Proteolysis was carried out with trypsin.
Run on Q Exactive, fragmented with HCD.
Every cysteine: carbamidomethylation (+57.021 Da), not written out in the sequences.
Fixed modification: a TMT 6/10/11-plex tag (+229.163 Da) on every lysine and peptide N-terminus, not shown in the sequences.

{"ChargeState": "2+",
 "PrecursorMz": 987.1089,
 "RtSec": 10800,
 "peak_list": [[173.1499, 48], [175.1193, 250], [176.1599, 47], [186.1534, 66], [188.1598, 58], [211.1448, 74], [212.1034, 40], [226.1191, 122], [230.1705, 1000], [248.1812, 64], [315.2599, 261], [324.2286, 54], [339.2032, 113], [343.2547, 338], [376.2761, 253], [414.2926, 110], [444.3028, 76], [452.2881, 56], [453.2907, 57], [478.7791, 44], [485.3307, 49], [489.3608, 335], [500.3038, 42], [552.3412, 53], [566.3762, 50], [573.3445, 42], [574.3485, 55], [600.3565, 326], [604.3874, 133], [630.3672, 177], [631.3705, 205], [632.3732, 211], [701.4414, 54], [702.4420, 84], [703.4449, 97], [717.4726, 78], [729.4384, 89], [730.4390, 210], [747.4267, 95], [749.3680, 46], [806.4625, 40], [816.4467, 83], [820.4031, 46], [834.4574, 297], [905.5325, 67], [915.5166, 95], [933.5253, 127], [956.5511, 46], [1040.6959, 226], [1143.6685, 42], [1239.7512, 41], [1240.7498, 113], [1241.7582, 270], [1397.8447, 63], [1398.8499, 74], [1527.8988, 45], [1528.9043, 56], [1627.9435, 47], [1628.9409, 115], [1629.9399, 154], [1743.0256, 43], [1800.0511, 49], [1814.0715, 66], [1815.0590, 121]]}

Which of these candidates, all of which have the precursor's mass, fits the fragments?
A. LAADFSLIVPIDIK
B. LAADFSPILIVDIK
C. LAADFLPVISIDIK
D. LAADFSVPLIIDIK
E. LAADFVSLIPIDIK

D, LAADFSVPLIIDIK. A count of matched b and y ions gives 10 for A, 10 for B, 9 for C, 13 for D and 11 for E.

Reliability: secure
Peak assignments:
m/z 376.2761: y1
m/z 489.3608: y2
m/z 604.3874: y3
m/z 717.4726: y4
m/z 1040.6959: y7
m/z 343.2547: b1
m/z 414.2926: b2
m/z 485.3307: b3
m/z 600.3565: b4
m/z 747.4267: b5
m/z 834.4574: b6
m/z 933.5253: b7
m/z 1143.6685: b9
m/z 816.4467: b6-H2O
m/z 915.5166: b7-H2O
m/z 315.2599: a1
m/z 806.4625: a6
m/z 905.5325: a7
m/z 324.2286: int PLI
m/z 552.3412: int PLIID
m/z 230.1705: intact tag